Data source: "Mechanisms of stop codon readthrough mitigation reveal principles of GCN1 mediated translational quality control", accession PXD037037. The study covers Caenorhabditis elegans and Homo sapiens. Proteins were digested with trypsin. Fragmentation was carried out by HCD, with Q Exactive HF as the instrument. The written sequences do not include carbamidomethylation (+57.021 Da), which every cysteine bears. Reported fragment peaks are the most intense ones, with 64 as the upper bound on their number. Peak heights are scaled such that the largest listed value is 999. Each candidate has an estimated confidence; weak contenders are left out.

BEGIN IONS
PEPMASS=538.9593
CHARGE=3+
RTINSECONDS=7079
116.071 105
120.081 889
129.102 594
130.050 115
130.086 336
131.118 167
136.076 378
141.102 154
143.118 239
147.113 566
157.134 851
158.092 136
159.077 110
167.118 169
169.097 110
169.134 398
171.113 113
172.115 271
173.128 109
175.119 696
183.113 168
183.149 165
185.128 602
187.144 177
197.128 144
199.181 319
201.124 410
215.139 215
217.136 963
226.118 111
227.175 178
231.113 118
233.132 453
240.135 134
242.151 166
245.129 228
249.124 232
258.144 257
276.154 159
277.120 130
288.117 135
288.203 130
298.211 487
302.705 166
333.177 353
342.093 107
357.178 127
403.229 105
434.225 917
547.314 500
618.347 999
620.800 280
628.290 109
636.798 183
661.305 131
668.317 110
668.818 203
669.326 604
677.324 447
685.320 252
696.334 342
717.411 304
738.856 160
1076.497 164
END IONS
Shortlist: {"ALILQDDEVAITGEK": "secure"}
Molecular formula: C70H119N17O26
Precursor mass error: +3.0 ppm
Intensity explained: 39%
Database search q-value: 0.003
From protein: Large ribosomal subunit protein P1 (rplp-1, P91913)
Protein positions: 13-27
Taxon: Caenorhabditis elegans
Cleavage: one end was not made by the enzyme
Order not shown by the fragments: A1-L2, L4-Q5, D6-E8
Annotation: 129.102: y1-H2O, 130.086: y1-NH3, 147.113: y1, 157.134: a2, 167.118: b2-H2O, 185.128: b2, 258.144: y2-H2O, 276.154: y2, 288.117: internal-TGE, 298.211: b3, 333.177: y3, 357.178: internal-LQD, 434.225: y4, 547.314: y5, 618.347: y6, 717.411: y7, 1076.497: y10